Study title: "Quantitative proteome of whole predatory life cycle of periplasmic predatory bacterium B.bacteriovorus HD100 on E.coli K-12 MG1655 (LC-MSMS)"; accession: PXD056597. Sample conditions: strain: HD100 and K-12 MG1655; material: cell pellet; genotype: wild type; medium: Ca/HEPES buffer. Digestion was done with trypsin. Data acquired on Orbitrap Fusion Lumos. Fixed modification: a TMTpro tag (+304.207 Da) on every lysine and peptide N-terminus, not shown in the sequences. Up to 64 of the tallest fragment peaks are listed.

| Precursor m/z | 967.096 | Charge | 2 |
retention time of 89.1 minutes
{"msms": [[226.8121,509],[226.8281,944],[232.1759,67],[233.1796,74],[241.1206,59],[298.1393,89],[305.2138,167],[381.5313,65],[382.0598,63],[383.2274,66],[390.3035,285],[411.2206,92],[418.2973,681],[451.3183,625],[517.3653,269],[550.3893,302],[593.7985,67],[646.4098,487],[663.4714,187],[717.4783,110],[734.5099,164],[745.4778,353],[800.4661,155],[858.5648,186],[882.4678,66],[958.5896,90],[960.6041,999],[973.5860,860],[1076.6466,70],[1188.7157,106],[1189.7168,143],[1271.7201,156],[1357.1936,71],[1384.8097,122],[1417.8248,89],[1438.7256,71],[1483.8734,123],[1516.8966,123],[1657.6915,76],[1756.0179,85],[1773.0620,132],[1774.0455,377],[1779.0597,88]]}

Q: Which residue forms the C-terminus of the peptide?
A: K, that is, lysine.

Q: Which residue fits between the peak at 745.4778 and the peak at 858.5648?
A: A residue mass of 113.0841, that of leucine or isoleucine (L/I), matches the observed gap of 113.0870.

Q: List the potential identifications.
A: IVEVLDPEALVK (0.99)

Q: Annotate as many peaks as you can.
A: 298.14: int(PEA), 305.21: intact tag, 390.30: a1+, 411.22: int(PEAL), 418.30: b1+, 451.32: y1+, 517.37: b2+, 550.39: y2+, 646.41: b3+, 663.47: y3+, 717.48: y4-NH3+, 734.51: y4+, 745.48: b4+, 858.56: b5+, 958.59: precursor-NH3++, 960.60: y6+, 973.59: b6+, 1188.72: y8+, 1189.72: y8+ 13C

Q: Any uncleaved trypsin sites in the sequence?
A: It has none.